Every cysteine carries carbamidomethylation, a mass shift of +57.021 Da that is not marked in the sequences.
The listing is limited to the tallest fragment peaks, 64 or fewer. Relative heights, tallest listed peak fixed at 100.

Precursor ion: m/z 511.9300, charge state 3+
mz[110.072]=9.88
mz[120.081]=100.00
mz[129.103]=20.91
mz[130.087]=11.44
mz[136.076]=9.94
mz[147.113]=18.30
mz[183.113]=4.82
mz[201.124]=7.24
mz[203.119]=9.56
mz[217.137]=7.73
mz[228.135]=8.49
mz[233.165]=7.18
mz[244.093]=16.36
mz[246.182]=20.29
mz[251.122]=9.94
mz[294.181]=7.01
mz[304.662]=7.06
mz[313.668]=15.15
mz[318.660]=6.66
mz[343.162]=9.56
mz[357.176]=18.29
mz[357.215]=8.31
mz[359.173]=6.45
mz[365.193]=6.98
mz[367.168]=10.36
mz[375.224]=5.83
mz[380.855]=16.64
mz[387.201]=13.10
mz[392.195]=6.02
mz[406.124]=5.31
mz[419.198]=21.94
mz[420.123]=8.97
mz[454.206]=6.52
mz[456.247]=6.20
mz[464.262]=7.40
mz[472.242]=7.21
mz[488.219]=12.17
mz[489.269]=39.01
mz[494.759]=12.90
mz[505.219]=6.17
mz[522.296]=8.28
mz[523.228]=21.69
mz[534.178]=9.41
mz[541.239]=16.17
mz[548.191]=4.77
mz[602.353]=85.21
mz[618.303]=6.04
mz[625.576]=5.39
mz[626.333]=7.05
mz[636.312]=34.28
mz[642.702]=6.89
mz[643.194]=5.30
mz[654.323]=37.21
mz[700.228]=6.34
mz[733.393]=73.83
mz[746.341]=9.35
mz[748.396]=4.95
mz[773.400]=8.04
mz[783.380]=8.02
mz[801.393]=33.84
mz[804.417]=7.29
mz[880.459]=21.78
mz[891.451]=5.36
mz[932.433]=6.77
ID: TQHSSLFMLNEVK
Match confidence: 99%
PTMs: none; Chemical formula: C67H108N18O21S; Theoretical neutral mass: 1532.7657 Da; Precursor error: +1.6 ppm; Intensity explained: 72%; Bond coverage: 9 of 12; Protein match: Kininogen-1 (KNG1, P01042); Location: 171-183; Order taken from the database: T1-S4
Identified fragments:
m/z 110.072: imm H
m/z 120.081: imm F
m/z 129.103: y1-H2O
m/z 130.087: y1-NH3
m/z 147.113: y1
m/z 183.113: int. SL-H2O
m/z 201.124: int. SL
m/z 228.135: int. LN
m/z 244.093: int. NE
m/z 246.182: y2
m/z 318.660: b6-H2O²⁺
m/z 343.162: int. NEV
m/z 357.176: int. LNE
m/z 357.215: y3-H2O
m/z 359.173: int. MLN
m/z 375.224: y3
m/z 392.195: b7-H2O²⁺
m/z 454.206: b4
m/z 456.247: int. LNEV
m/z 472.242: y4-NH3
m/z 488.219: int. MLNE
m/z 489.269: y4
m/z 523.228: b5-H2O
m/z 541.239: b5
m/z 602.353: y5
m/z 636.312: b6-H2O
m/z 654.323: b6
m/z 733.393: y6
m/z 773.400: a7
m/z 783.380: b7-H2O
m/z 801.393: b7
m/z 880.459: y7
m/z 932.433: b8

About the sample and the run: Source organism: Homo sapiens. Acquired with HCD fragmentation.